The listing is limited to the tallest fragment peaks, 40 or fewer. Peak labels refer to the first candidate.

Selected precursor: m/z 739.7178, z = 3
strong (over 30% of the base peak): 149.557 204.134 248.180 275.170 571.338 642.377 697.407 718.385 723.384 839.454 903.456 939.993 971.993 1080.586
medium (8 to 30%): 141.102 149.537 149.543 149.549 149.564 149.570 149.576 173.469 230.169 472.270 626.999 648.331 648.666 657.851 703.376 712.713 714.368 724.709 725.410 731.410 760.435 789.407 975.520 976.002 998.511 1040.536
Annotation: 1080.586: y7+ | 657.851: y9++ +PH | 472.270: b2+ +(+229.16)-NQ | 571.338: b3+ +V | 642.377: b4+ +A | 789.407: b5+ +M(+15.99) | 903.456: b6+ +N | 725.410: b5-CH4SO+ | 839.454: b6-CH4SO+ | 718.385: prec-CH4SO+++ | 230.169: tag ion
Putative peptide: (+229.16)-NQVAM(+15.99)NPHNTVFD(+57.02)AK(+229.16)
Estimated confidence: 0.30
Next best: (+229.16)-NQVAM(+15.99)NPH(+57.02)NTVFDAK(+229.16) - 0.05; anything else - 0.65

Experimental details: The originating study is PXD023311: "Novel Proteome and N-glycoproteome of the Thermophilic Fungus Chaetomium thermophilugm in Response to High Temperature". The sample originates from Thermochaetoides thermophila. Recorded for this sample: strain: CGMCC 3.17990; material: mycelium; medium: CCM medium; time: 3 days growth; temperature: 30, 50 and 55 °C mixed in one TMT set; fraction: 10. Protease for the digest: trypsin. Fragmentation by HCD; spectra measured on Q Exactive Plus.